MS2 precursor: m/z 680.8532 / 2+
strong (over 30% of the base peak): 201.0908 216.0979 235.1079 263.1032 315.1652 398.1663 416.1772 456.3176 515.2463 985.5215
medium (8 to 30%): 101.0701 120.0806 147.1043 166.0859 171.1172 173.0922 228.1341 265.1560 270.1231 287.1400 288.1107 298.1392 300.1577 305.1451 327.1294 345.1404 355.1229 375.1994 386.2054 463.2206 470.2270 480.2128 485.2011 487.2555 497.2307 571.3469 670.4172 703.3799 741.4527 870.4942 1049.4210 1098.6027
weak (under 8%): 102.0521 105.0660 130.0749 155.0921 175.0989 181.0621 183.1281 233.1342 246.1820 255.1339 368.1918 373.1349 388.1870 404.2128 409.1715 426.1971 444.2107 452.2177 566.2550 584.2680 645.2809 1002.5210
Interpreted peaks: y2 at 246.1820, y4 at 456.3176, y5 at 571.3469, y6 at 670.4172, y7 at 741.4527, y8 at 870.4942, y9 at 985.5215, y10 at 1098.6027, b2 at 263.1032, a2 at 235.1079, EAV internal at 300.1577, F immonium at 120.0806
Assignment: DFLDEAVDPIVK
Est. probability: 99%
Elemental formula: C62H97N13O21
Error: -0.3 ppm
Share of listed intensity explained: 26%
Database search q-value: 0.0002
Neutral mass: 1359.692 Da
Order not fixed by the main ion series: D1-F2, P9-I10, V11-K12

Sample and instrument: Enzyme: trypsin.